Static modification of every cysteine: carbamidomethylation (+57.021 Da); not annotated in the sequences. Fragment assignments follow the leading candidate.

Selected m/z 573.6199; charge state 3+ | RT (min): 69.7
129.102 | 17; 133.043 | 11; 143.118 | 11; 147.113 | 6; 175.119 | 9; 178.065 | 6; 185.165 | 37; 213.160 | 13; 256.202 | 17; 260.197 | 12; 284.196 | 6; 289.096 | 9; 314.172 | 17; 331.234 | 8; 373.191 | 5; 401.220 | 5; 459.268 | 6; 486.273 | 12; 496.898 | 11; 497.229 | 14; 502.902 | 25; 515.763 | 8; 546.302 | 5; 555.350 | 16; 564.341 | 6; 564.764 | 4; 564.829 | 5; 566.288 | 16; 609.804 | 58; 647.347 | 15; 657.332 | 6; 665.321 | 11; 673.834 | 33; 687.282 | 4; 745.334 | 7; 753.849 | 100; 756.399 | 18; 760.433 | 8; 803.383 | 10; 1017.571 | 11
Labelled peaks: 175.12 y1 +R; 401.22 y8^2+; 486.27 y10^2+ +GL; 566.29 y11^2+ +C; 609.80 y12^2+ +S; 673.83 y13^2+ +Q; 753.85 y14^2+ +C; 502.90 y14^3+; 803.38 y15^2+ +V; 213.16 b2 +LV; 373.19 b3 +C; 665.32 y13-NH3^2+; 745.33 y14-NH3^2+; 185.17 a2; 289.10 internal CQ; 133.04 C(cam) immonium
Top candidate: LVCQSCGLAAGSRPSR [99%]
Chemical formula: C68H119N25O23S2 | Calculated mass: 1717.8352 Da | Intensity explained: 60% | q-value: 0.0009 | Stretches of unproven order: G7-L8, A9-S15

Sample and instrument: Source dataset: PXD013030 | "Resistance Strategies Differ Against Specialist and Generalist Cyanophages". Recorded for this sample: organism: Synechococcus; treatment: cyanophage infection. Protease for the digest: trypsin. Fragmentation: HCD; instrument: Q Exactive.